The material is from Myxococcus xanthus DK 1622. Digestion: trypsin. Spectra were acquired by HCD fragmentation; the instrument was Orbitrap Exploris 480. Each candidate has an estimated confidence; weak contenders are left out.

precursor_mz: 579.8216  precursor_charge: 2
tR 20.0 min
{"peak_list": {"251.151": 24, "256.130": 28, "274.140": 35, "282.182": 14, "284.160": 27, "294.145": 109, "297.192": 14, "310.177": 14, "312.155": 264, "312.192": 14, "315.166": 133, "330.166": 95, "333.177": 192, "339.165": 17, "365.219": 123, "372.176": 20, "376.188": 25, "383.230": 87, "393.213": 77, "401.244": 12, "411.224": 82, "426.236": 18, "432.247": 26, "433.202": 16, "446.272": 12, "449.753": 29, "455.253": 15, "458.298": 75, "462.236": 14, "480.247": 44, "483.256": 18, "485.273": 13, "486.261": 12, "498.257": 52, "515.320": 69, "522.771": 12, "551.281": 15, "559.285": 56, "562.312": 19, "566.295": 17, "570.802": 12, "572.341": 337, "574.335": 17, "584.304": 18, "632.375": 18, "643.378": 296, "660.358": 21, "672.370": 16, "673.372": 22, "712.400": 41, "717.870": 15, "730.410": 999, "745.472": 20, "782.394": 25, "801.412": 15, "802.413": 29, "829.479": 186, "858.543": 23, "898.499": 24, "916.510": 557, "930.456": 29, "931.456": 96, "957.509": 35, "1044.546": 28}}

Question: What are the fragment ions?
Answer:
256.130 int. SVS-H2O
274.140 int. SVS
312.155 b_3-H2O
312.192 int. PLT
315.166 int. VSAG
330.166 b_3
411.224 b_4-H2O
449.753 y_10-H2O²⁺
458.298 y_4
498.257 b_5-H2O
515.320 y_5
572.341 y_6
643.378 y_7
712.400 y_8-H2O
730.410 y_8
829.479 y_9
898.499 y_10-H2O
916.510 y_10

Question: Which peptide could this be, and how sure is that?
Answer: ELSVSAGGPLTK, very strong, 99%

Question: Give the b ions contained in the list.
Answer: b3.

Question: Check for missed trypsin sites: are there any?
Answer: Zero.